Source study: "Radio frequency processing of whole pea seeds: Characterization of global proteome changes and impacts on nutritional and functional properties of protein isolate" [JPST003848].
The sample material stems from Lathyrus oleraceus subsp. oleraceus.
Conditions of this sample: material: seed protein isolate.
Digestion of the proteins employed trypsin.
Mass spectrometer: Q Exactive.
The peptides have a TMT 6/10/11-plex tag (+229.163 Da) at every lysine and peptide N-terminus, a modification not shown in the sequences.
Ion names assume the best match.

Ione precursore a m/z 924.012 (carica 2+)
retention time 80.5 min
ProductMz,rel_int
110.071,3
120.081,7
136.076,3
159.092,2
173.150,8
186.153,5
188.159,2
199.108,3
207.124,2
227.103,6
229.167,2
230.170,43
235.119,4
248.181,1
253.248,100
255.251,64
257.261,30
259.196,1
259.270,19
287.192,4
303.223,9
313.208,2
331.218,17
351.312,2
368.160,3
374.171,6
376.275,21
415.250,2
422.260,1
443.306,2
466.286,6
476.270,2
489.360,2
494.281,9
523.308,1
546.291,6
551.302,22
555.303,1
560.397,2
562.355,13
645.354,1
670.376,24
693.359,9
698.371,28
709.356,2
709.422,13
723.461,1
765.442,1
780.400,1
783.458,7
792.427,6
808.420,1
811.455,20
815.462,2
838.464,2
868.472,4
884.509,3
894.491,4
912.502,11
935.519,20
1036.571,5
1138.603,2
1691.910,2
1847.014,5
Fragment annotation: 376.275 -> y1 +K, 562.355 -> y2 +W, 709.422 -> y3 +F, 838.464 -> y4 +E, 935.519 -> y5 +P, 1036.571 -> y6 +T, 331.218 -> b1 +T, 494.281 -> b2 +Y, 551.302 -> b3 +G, 698.371 -> b4 +F, 811.455 -> b5 +L, 912.502 -> b6 +T, 1138.603 -> b8 +PE, 476.270 -> b2-H2O, 894.491 -> b6-H2O, 303.223 -> a1, 466.286 -> a2, 523.308 -> a3, 670.376 -> a4, 783.458 -> a5, 884.509 -> a6, 1847.014 -> precursor, 368.160 -> internal-YGF, 374.171 -> internal-PEF, 120.081 -> Imm-F, 136.076 -> Imm-Y, 159.092 -> Imm-W, 230.170 -> tag ion
Suggested sequence: TYGFLTPEFWK, 0.99
PTMs: only the fixed ones
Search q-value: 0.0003
Order not fixed by the main ion series: none
Probable co-eluting peptide: NAM[Oxidation]FVPHYNLNANSIIYALK/3 at m/z 923.17, with 415.250 -> b2, 489.360 -> y2, 560.397 -> y3, 709.356 -> b4, 723.461 -> y4, 808.420 -> b5